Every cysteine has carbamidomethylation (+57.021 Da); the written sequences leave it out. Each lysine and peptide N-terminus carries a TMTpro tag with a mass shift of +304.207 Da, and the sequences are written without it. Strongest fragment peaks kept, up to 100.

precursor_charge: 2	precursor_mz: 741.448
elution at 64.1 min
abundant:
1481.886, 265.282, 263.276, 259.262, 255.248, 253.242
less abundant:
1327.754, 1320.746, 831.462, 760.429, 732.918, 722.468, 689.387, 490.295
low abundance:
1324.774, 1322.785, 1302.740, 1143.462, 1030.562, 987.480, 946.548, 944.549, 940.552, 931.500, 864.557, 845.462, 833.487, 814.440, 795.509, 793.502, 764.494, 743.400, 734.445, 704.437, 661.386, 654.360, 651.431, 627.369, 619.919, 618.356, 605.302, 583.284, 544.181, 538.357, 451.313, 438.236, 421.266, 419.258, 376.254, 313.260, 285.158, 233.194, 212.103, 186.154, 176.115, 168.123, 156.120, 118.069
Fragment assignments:
y1 451.313
y2 538.357
y3 651.431
y4 722.468
y5 793.502
y6 864.557
b1 419.258
b2 490.295
b3 618.356
b4 689.387
b5 760.429
b6 831.462
b7 944.549
b5-NH3 743.400
b6-NH3 814.440
precursor 1481.886
Sequence: NAQAAAISK (confidence 90%)
Modified residues: only the fixed ones; Molecular formula: C52[13C]14H114N14[15N]4O19; Intensity explained: 34%; Cleavages seen: 8 of 8; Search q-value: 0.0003; Stretches of unproven order: none

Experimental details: The sample material stems from Cricetulus griseus. Conditions of this sample: run type: fraction series; strain: CHO-K1 GS; material: cells; extract: tryptic peptides, high pH reversed-phase fraction; fraction: fraction 3. The peptides come from proteins digested with trypsin. The instrument was timsTOF Pro.